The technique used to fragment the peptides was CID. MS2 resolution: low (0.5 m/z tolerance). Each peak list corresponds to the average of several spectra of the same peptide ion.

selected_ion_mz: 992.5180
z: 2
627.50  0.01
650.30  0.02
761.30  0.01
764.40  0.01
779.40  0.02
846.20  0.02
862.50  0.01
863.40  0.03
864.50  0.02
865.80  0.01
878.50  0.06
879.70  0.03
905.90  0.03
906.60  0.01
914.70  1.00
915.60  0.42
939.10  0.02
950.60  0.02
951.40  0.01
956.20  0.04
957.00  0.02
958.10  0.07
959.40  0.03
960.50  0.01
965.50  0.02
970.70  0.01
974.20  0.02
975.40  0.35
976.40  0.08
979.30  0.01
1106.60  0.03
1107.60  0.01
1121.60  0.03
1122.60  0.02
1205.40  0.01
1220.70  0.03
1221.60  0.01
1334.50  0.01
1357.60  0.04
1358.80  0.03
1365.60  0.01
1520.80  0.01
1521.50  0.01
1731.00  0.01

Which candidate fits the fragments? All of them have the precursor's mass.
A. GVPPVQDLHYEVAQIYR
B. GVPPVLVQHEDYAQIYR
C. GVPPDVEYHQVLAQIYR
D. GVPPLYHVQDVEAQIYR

D = GVPPLYHVQDVEAQIYR.

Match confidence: 99%
Peaks accounted for:
y5: 650.30
y6: 779.40
y7: 878.50
y9: 1121.60
y10: 1220.70
y11: 1357.60
y15^2+: 914.70
b7: 764.40
b8: 863.40
b10: 1106.60
b8 13C: 864.50
b10 13C: 1107.60
y9 13C: 1122.60
y10 13C: 1221.60